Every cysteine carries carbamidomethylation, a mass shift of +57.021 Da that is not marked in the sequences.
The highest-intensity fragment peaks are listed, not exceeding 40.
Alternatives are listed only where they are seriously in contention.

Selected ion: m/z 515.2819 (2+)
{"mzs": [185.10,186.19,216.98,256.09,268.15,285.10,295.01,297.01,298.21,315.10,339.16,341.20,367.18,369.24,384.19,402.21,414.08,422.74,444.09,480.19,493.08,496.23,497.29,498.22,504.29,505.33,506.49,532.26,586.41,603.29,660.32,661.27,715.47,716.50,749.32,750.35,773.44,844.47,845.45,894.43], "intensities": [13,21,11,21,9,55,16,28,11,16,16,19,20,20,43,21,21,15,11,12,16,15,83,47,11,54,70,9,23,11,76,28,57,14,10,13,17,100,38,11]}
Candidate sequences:
#1 NAEEAIAALK | 0.90
Modified residues: none
Elemental formula: C44H76N12O16
Intensity explained: 39%
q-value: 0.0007
Observed mass: 1028.549 Da
Order taken from the database: N1-A2, A5-I6, A7-K10
Matched peaks: 186.19 is b2 | 315.10 is b3 | 384.19 is y4-18 | 402.21 is y4 | 422.74 is y8^2+ | 444.09 is b4 | 506.49 is p-18^2+ | 586.41 is y6 | 715.47 is y7 | 716.50 is y7 M+1 | 844.47 is y8 | 845.45 is y8 M+1

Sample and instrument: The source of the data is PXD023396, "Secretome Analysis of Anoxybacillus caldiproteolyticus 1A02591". Sample from Thermaerobacillus caldiproteolyticus. Sample conditions: strain: 1A02591; material: culture supernatant (secretome); medium: casein medium (0.3% casein, 0.2% yeast extract, artificial seawater, pH 7.5); time: 12 h growth at 55°C; extract: TCA/acetone precipitated proteins, trypsin digest; genome: JAEILW000000000. The protease here was trypsin. Acquisition details: instrument LTQ Orbitrap Elite, fragmentation CID. Expect fragment mass errors of up to 0.5 m/z.